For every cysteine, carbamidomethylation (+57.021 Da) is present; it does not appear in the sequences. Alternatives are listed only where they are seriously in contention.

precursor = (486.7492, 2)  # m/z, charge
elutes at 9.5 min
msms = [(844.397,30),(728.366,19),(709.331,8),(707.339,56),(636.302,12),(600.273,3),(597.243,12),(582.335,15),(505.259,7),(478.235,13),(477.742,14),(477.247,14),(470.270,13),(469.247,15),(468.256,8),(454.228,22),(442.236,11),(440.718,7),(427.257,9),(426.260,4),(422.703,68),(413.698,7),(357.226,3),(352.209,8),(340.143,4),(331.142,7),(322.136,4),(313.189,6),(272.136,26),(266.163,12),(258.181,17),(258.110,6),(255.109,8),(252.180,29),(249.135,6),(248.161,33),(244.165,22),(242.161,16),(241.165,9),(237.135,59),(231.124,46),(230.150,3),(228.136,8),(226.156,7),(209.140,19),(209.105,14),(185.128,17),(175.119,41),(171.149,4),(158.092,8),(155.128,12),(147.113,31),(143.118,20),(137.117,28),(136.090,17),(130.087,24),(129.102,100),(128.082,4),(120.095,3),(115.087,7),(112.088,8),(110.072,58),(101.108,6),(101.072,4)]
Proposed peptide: KHAMQETK
Est. probability: 0.99
Modified residues: none; Chemical formula: C40H69N13O13S; Protein match: Caldesmon (CALD1, Q05682); Position in protein: 396-403; Taxon: Homo sapiens; Observed mass: 971.484 Da; Residues whose order the peaks leave open: Q5-E6
Peak identities: {"129.10": "y1-H2O", "422.70": "y7(2+)", "110.07": "imm H", "707.34": "y6", "248.16": "y2", "147.11": "y1", "844.40": "y7", "130.09": "y1-NH3", "477.74": "precursor-H2O(2+)", "478.24": "precursor-NH3(2+)", "636.30": "y5", "266.16": "b2", "331.14": "int AMQ", "505.26": "y4", "413.70": "b7(2+)", "249.14": "b2-NH3", "101.11": "a1", "340.14": "int HAM", "101.07": "imm Q", "230.15": "y2-H2O"}

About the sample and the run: Derived from Homo sapiens. Proteome characterization of gland-confined prostate tumours and adjacent non-malignant prostate tissue from formalin-fixed paraffin-embedded radical prostatectomy specimens. Each sample was quantified against a spiked-in Super-SILAC standard and fractionated by strong anion exchange; this part holds five samples of six fractions each. Sample details: material: prostate tissue, formalin-fixed paraffin-embedded; method: Super-SILAC spike-in standard, SAX fractionation, Q Exactive; extract: whole cell protein extract, FASP digest. The digestion used trypsin. MS/MS fragmentation: HCD.